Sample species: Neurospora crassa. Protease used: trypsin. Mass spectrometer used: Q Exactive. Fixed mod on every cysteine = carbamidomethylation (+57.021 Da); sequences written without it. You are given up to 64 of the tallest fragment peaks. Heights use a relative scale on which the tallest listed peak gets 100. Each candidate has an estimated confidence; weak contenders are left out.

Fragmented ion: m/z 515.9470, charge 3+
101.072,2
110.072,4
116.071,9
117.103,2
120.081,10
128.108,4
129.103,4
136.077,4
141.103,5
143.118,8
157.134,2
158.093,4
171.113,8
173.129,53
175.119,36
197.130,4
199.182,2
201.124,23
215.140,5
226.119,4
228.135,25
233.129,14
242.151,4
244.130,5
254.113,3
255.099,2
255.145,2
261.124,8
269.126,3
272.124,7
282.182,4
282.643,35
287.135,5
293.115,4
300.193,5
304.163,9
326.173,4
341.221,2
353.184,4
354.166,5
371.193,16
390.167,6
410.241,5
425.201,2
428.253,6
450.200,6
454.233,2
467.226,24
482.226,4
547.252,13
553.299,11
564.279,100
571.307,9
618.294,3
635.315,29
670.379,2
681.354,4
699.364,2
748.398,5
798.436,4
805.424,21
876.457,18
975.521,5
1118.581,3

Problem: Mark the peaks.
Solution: {"175.119": "y1 +R", "304.163": "y2 +E", "467.226": "y3 +Y", "564.279": "y4 +P", "282.643": "y4^2+", "635.315": "y5 +A", "748.398": "y6 +L", "805.424": "y7 +G", "876.457": "y8 +A", "975.521": "y9 +V", "1118.581": "y10 +E[+14.0157]", "201.124": "b2 +SI", "300.193": "b3 +V", "428.253": "b4 +Q", "571.307": "b5 +E[+14.0157]", "670.379": "b6 +V", "798.436": "b8 +AG", "158.093": "y1-NH3", "287.135": "y2-NH3", "450.200": "y3-NH3", "547.252": "y4-NH3", "618.294": "y5-NH3", "282.182": "b3-H2O", "410.241": "b4-H2O", "553.299": "b5-H2O", "173.129": "a2", "143.118": "int VA-CO", "171.113": "int VA", "228.135": "int VQ", "233.129": "int PY-CO", "242.151": "int AGL", "244.130": "int QE[+14.0157]-CO", "254.113": "int QE[+14.0157]-H2O", "261.124": "int PY", "272.124": "int QE[+14.0157]", "293.115": "int YE", "341.221": "int IVQ", "353.184": "int VQE[+14.0157]-H2O", "371.193": "int VQE[+14.0157]", "390.167": "int PYE", "101.072": "imm(Q)", "136.077": "imm(Y)"}

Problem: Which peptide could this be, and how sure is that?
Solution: SIVQE[+14.0157]VAGLAPYER
Reliability: 90%
Next best: nothing close

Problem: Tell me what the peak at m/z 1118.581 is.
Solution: It is y10 at m/z 1118.581: the last 10 residues (EVAGLAPYER), charge 1+.

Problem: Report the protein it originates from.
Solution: 60S ribosomal protein L36 (NCU03302, Q7SEP1), residues 44 to 57.

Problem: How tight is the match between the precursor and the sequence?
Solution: Calc. m/z 515.9472, error -0.4 ppm.

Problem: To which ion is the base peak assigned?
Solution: At m/z 564.279 the ion is y4, which denotes the last 4 residues (PYER), charge 1+.